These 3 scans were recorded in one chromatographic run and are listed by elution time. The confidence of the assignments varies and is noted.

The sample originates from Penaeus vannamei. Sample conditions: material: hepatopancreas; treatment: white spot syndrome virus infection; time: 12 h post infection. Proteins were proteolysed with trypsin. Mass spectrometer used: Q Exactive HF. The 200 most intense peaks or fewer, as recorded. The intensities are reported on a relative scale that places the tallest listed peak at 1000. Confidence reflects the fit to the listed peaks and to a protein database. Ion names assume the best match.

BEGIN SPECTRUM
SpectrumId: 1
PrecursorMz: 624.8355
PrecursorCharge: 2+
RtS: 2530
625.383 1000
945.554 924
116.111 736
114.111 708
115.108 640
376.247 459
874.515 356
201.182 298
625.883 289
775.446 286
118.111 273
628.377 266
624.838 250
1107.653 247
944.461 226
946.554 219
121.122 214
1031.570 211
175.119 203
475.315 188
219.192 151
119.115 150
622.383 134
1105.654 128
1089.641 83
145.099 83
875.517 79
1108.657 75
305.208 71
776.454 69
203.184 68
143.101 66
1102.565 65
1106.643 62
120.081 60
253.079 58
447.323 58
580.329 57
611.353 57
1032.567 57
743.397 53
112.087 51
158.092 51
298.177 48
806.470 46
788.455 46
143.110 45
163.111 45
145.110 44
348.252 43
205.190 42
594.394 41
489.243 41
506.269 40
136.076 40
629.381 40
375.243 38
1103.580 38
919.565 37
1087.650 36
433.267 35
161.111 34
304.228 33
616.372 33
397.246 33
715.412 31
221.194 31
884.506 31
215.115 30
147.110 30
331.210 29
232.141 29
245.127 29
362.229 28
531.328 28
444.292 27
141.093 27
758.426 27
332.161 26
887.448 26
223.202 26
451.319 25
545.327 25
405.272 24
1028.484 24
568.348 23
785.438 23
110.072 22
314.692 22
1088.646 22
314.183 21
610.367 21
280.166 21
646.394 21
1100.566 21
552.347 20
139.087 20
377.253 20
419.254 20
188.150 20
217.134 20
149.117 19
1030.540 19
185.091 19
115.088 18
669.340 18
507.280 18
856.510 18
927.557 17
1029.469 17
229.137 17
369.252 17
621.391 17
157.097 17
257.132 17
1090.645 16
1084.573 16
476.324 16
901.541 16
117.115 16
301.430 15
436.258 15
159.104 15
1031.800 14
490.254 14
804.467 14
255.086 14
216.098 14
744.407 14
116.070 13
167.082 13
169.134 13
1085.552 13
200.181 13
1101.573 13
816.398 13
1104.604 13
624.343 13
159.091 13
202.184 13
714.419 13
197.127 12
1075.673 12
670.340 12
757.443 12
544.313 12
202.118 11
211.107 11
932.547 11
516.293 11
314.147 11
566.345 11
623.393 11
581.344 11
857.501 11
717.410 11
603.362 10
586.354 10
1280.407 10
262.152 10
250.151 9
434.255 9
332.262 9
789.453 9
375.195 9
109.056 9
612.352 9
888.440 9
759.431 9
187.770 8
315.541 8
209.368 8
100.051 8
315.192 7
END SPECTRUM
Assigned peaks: y1 +R 175.119, y2 +S 262.152, y4 +PF 506.269, y5 +Y 669.340, y6 +F 816.398, y7 +A 887.448, b1 +(+304.21)-G 362.229, b2 +A 433.267, b3 +F 580.329, b4 +Y 743.397, y1-NH3 158.092, y2-NH3 245.127, y4-NH3 489.243, a2 405.272, a3 552.347, p^2 624.838, imm(R-NH3) 112.087, imm(Y) 136.076, cleaved tag 305.208, reporter 114.111, reporter 115.108, reporter 116.111, reporter 117.115, reporter 118.111, reporter 119.115, reporter 121.122, y5+i 670.340, b4+i 744.407
Candidates, best first:
1. (+304.21)-GAFYPFSR (50%)

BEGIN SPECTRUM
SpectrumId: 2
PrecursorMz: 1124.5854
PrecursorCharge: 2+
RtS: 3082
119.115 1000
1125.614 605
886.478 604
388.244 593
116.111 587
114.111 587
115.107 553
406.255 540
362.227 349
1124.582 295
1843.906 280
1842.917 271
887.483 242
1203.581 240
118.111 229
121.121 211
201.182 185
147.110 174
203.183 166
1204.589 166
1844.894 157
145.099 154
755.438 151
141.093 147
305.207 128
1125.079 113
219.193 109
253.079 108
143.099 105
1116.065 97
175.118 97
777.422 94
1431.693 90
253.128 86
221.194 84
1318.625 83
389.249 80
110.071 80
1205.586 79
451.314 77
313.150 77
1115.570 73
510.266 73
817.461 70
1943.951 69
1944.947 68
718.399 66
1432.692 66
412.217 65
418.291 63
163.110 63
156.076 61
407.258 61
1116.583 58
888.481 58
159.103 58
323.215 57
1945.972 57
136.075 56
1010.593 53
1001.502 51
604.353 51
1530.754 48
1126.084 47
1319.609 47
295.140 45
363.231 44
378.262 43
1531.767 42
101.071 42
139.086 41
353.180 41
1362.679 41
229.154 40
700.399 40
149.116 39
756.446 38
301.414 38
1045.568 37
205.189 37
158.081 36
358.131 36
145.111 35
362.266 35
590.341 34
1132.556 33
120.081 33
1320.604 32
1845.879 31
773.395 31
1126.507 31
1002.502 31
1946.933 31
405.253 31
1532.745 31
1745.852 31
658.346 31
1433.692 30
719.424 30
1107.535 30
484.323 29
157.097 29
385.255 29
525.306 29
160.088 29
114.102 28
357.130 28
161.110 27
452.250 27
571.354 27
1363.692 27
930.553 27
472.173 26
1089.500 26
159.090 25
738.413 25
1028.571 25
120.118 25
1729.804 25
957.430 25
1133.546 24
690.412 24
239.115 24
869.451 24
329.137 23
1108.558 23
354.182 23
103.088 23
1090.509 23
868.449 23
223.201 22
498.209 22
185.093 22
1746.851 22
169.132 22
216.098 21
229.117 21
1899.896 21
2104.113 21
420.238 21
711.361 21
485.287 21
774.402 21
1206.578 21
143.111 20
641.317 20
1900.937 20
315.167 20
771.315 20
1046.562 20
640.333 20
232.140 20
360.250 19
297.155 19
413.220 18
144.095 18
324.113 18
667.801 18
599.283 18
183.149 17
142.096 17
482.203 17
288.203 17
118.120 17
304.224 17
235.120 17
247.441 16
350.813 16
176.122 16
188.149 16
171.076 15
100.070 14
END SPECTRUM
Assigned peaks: y2 +PL 229.154, y3 +R 385.255, y4 +V 484.323, y5 +S 571.354, y7 +PS 755.438, y8 +M 886.478, y9 +D 1001.502, y10 +M 1132.556, y11 +A 1203.581, y12 +D 1318.625, y13 +I 1431.693, y14 +V 1530.754, y16 +SQ 1745.852, y17 +P 1842.917, b1 +(+304.21)-T 406.255, b3 +PS 590.341, b4 +Q 718.399, b5 +V 817.461, b6 +I 930.553, b7 +D 1045.568, b10 +AMD 1362.679, y7-NH3 738.413, y8-NH3 869.451, b4-H2O 700.399, a1 378.262, p-H2O^2 1115.570, p^2 1124.582, internal-PSQ-H2O 295.140, internal-SQV-H2O 297.155, internal-PSQ 313.150, internal-SQV 315.167, internal-PSQV 412.217, imm(Q) 101.071, reporter 114.102, reporter 114.111, reporter 115.107, reporter 116.111, reporter 118.111, reporter 118.120, reporter 119.115, reporter 120.118, reporter 121.121, b1+i 407.258, internal-PSQV+i 413.220, y7+i 756.446, y8+i 887.483, y8+2i 888.481, y9+i 1002.502, p-H2O^2+i 1116.065, p^2+i 1125.079, y11+i 1204.589, y11+2i 1205.586, b10+i 1363.692, y13+i 1432.692, y13+2i 1433.692, y14+i 1531.767, y16+i 1746.851, y17+i 1843.906, y17+2i 1844.894
Candidates, best first:
1. (+304.21)-TPSQVIDAMDMPSSVRPL (99%)
Elemental formula: C89[13C]7H162N25[15N]O31S2; Theoretical neutral mass: 2247.1546 Da; Intensity explained: 56%; Cleavage: one end was not made by the enzyme

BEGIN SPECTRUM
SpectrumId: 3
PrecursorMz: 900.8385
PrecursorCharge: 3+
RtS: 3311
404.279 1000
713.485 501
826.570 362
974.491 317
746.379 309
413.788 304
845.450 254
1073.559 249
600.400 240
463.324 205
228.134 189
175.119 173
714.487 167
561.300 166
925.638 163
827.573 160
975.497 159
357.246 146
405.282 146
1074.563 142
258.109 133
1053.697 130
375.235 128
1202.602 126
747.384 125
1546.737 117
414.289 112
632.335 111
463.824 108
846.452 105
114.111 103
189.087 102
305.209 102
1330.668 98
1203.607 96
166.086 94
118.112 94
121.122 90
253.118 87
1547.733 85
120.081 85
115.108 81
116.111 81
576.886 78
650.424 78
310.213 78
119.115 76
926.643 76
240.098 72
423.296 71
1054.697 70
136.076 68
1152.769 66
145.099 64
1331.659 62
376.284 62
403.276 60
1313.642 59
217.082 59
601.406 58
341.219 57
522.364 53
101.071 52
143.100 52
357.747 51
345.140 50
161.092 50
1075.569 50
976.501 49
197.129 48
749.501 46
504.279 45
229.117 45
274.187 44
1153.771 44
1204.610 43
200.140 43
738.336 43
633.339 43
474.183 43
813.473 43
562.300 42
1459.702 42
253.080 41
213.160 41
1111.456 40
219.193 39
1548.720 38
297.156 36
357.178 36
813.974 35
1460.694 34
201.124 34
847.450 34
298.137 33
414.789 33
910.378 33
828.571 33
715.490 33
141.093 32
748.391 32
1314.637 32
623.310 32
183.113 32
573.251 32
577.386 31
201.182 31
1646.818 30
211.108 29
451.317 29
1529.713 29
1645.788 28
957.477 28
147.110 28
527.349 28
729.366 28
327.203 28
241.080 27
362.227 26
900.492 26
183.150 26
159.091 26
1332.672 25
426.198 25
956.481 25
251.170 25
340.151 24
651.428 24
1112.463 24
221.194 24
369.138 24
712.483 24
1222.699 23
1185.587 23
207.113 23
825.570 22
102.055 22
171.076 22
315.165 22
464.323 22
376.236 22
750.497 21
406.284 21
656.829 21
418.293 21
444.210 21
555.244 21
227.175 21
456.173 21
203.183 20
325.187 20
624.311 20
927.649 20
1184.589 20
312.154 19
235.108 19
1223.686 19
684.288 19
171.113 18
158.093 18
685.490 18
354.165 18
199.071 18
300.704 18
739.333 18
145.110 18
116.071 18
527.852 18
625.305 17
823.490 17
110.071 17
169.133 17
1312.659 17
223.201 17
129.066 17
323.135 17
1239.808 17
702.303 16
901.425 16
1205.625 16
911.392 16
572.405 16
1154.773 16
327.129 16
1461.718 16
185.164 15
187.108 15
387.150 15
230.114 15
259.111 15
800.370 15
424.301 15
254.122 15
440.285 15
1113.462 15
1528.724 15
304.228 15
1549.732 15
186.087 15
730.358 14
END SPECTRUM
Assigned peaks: y1 +R 175.119, y2 +V 274.187, y3 +T 375.235, y4 +E 504.279, y5 +G 561.300, y6 +A 632.335, y7 +N 746.379, y8 +V 845.450, y9 +E 974.491, y10 +V 1073.559, y11 +E 1202.602, y12 +Q 1330.668, y13 +E 1459.702, y13^2 730.358, y14 +S 1546.737, b1 +(+304.21)-V 404.279, b3 +PV 600.400, b4 +I 713.485, b5 +I 826.570, b6 +V 925.638, b7 +Q 1053.697, b8 +V 1152.769, b9 +S 1239.808, y1-NH3 158.093, y9-H2O 956.481, y11-H2O 1184.589, y12-H2O 1312.659, y12-NH3 1313.642, y12-H2O^2 656.829, y14-H2O 1528.724, y14-NH3 1529.713, a1 376.284, a3 572.405, a4 685.490, internal-AG 129.066, internal-PV-CO 169.133, internal-TV-H2O 183.113, internal-VI-CO 185.164, internal-NA 186.087, internal-VS 187.108, internal-SE-CO 189.087, internal-PV 197.129, internal-SE-H2O 199.071, internal-VQ-CO 200.140, internal-TV 201.124, internal-EV-H2O 211.108, internal-VI 213.160, internal-SE 217.082, internal-II 227.175, internal-VQ 228.134, internal-EV 229.117, internal-EQ-CO 230.114, internal-EQ-H2O 240.098, internal-EQ 258.109, internal-QVS-H2O 297.156, internal-PVI 310.213, internal-QVS 315.165, internal-SEQ-H2O 327.129, internal-VQV 327.203, internal-IVQ 341.219, internal-SEQ 345.140, internal-QEV 357.178, internal-EQE-H2O 369.138, internal-EQE 387.150, internal-PVII 423.296, internal-IVQV 440.285, internal-QVSE 444.210, internal-SEQE 474.183, internal-PVIIV 522.364, internal-PVIIVQ 650.424, imm(Q) 101.071, imm(E) 102.055, reporter 114.111, reporter 115.108, reporter 116.111, reporter 118.112, reporter 119.115, reporter 121.122, internal-EQ+i 259.111, y3+i 376.236, b1+i 405.282, b1+2i 406.284, internal-PVII+i 424.301, y5+i 562.300, b3+i 601.406, y6+i 633.339, internal-PVIIVQ+i 651.428, b4+i 714.487, b4+2i 715.490, y7+i 747.384, y7+2i 748.391, b5+i 827.573, b5+2i 828.571, y8+i 846.452, y8+2i 847.450, b6+i 926.643, b6+2i 927.649, y9-H2O+i 957.477, y9+i 975.497, y9+2i 976.501, b7+i 1054.697, y10+i 1074.563, y10+2i 1075.569, b8+i 1153.771, b8+2i 1154.773, y11-H2O+i 1185.587, y11+i 1203.607, y11+2i 1204.610, y12-NH3+i 1314.637, y13+i 1460.694, y14+i 1547.733
Candidates, best first:
1. (+304.21)-VPVIIVQVSEQEVEVNAGETVR at M+2 (99%)
Elemental formula: C111[13C]7H200N31[15N]O39; Theoretical neutral mass: 2697.4856 Da; Intensity explained: 73%